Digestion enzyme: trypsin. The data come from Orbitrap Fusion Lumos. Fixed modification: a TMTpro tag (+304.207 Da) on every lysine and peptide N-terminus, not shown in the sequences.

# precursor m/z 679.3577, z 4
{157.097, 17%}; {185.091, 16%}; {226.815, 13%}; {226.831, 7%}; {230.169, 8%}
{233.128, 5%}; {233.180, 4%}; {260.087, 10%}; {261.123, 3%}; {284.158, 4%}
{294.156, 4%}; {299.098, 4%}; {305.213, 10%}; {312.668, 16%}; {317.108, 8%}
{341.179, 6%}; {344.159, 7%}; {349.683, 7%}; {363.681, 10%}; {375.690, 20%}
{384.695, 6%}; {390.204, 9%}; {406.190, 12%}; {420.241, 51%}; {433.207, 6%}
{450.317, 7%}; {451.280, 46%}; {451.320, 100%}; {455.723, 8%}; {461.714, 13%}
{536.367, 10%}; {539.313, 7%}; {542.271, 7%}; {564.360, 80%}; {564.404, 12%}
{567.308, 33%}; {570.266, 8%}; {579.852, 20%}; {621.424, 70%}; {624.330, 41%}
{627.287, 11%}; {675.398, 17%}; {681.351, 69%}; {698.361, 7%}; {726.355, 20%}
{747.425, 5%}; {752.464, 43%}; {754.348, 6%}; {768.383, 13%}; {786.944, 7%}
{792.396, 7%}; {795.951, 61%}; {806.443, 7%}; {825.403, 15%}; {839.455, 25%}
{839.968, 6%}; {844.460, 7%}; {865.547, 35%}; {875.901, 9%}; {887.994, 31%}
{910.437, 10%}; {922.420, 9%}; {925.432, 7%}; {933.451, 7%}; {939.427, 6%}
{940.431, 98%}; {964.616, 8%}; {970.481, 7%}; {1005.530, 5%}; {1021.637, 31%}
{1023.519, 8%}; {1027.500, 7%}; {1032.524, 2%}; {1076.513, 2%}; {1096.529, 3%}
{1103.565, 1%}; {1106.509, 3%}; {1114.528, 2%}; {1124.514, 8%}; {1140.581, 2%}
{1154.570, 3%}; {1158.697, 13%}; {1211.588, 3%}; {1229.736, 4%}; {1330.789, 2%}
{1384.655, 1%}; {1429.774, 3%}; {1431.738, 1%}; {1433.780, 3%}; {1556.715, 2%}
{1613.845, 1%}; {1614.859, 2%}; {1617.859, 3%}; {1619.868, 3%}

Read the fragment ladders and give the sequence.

The precursor sits at m/z 679.3577 with charge 4+, so the neutral mass is 2713.402 Da.

y series, C-terminal residue first, counted from water plus a proton (19.018):
y1 451.320: +432.302 = K(+304.21)
y2 564.404: +113.084 = L/I
y3 621.424: +57.020 = G
y4 752.464: +131.040 = M
y5 865.547: +113.083 = L/I
y6 964.616: +99.069 = V
y7 1021.637: +57.021 = G
y8 1158.697: +137.060 = H
y9 1229.736: +71.039 = A
y10 1330.789: +101.053 = T
Beyond the last y ion, up to the whole peptide (MH+): 1383.62 = an open gap

b series, N-terminal residue first, counted from a proton (1.007):
b1 420.241: +419.234 = D with the terminal +304.21
b2 567.308: +147.067 = F
b3 624.330: +57.022 = G
b4 681.351: +57.021 = G
b5 768.383: +87.032 = S
b6 825.403: +57.020 = G
b7 940.431: +115.028 = D
b9 1124.514: +184.083 = a gap that fits P + S (order open)
b? 1556.715: +432.201 = an open gap

Joining the ladders at b 1124.514 and y 1330.789: 260.11 = a gap that fits L/I + M(+15.99), or P + Y (order open)

What the steps support is DFGGSGD[184.083 Da][260.11 Da]TAHGVLMGLK; they leave the rest open. L stands for leucine or isoleucine, which have the same mass.

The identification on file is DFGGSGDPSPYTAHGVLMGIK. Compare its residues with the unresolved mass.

184.083 = PS (calculated 184.085)
260.11 = PY (calculated 260.116)
Its calculated mass is 2713.403 Da, and the precursor gives 2713.402.

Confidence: 99%
Assignments:
157.10 internal GV
185.09 internal PS
233.13 internal PY-CO
260.09 internal SGD
261.12 internal PY
294.16 internal HGV
305.21 tag ion
317.11 internal GSGD
420.24 b1
433.21 internal PYTA
451.32 y1
539.31 a2
564.40 y2
567.31 b2
570.27 internal PYTAH
579.85 y8++
621.42 y3
624.33 b3
627.29 internal PYTAHG
681.35 b4
747.43 y11++
752.46 y4
768.38 b5
786.94 y12-H2O++
795.95 y12++
825.40 b6
865.55 y5
875.90 b15++
887.99 y14++
922.42 b7-H2O
925.43 b16++
940.43 b7
964.62 y6
1021.64 y7
1106.51 b9-H2O
1124.51 b9
1158.70 y8
1229.74 y9
1330.79 y10
1556.72 b13